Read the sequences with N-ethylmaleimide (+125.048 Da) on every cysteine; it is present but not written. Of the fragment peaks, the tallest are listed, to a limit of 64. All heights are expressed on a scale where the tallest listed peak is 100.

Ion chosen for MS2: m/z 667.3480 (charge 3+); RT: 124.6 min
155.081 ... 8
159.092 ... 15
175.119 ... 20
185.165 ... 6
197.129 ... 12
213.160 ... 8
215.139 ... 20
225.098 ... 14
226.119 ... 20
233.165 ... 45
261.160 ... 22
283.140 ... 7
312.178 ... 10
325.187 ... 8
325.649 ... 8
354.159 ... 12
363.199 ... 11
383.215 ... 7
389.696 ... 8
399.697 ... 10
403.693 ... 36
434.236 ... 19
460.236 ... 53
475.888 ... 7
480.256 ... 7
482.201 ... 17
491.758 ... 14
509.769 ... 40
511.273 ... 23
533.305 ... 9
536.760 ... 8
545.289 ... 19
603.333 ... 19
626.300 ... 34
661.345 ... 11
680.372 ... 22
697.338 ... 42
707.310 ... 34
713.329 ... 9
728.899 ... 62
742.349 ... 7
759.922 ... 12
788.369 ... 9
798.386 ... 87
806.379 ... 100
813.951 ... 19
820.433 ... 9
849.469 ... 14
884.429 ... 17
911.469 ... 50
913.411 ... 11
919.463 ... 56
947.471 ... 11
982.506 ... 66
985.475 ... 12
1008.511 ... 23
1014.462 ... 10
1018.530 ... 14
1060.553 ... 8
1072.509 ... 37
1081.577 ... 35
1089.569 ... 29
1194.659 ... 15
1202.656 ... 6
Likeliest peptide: HSEQPAGVIVALTADQAHR [0.99]
Elemental formula: C85H138N28O28 | Theoretical neutral mass: 1999.0235 Da | Mass error: -0.7 ppm | Bonds covered: 15 of 18 | Observed mass: 1999.022 Da | Residues the ladder does not order: H1-S2, E3-Q4, P5-A6
Peak annotations: 175.119 -> y1 +R | 312.178 -> y2 +H | 383.215 -> y3 +A | 511.273 -> y4 +Q | 626.300 -> y5 +D | 697.338 -> y6 +A | 798.386 -> y7 +T | 399.697 -> y7 2+ | 911.469 -> y8 +L | 982.506 -> y9 +A | 491.758 -> y9 2+ | 1081.577 -> y10 +V | 1194.659 -> y11 +I | 759.922 -> y15 2+ | 225.098 -> b2 +HS | 482.201 -> b4 +EQ | 325.649 -> b6 2+ +PA | 707.310 -> b7 +G | 354.159 -> b7 2+ | 806.379 -> b8 +V | 403.693 -> b8 2+ | 919.463 -> b9 +I | 460.236 -> b9 2+ | 1018.530 -> b10 +V | 509.769 -> b10 2+ | 1089.569 -> b11 +A | 545.289 -> b11 2+ | 1202.656 -> b12 +L | 788.369 -> b8-H2O | 661.345 -> parent-H2O 3+ | 185.165 -> internal-VI-CO | 197.129 -> internal-LT-H2O | 213.160 -> internal-VI | 215.139 -> internal-LT | 226.119 -> internal-QP | 325.187 -> internal-PAGV

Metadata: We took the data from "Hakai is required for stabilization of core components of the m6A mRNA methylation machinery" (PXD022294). The biological material was derived from Drosophila melanogaster. Conditions of this sample: strain: S2R+; material: cells; genotype: control knockdown (lacZ dsRNA). Proteolysis was carried out with trypsin. The instrument was Q Exactive Plus, and the fragmentation method was HCD.